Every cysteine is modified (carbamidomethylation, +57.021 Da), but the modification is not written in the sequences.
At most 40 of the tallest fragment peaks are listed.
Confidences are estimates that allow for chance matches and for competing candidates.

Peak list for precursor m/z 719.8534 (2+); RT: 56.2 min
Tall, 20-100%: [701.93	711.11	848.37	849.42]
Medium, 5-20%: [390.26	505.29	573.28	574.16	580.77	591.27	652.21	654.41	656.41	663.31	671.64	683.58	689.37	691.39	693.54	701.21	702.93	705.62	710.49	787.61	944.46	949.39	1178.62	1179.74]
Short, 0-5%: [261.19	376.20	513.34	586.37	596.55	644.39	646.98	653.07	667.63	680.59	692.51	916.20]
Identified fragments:
| m/z | ion |
|---|---|
| 261.19 | b2 |
| 376.20 | b3 |
| 390.26 | y4 |
| 505.29 | y5 |
| 573.28 | b5-H2O |
| 591.27 | b5 |
| 652.21 | y6 |
| 653.07 | y6 isotope |
| 654.41 | y12-H2O 2+ |
| 663.31 | y12 2+ |
| 711.11 | prec-H2O 2+ |
| 787.61 | b7 |
| 848.37 | y8 |
| 849.42 | y8 isotope |
| 949.39 | y9 |
| 1178.62 | y11 |
| 1179.74 | y11 isotope |
Candidates, best first: {"IFDNTPVFDTGGR": "very high, 99%"}
Monoisotopic mass: 1437.6888 Da; Matched intensity: 65%; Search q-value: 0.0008; Observed mass: 1437.692 Da; Order taken from the database: P6-V7, T10-R13

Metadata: Digestion protease: trypsin. Spectra were acquired on LTQ Orbitrap Elite. Low-resolution MS/MS; allow 0.5 m/z on fragment masses.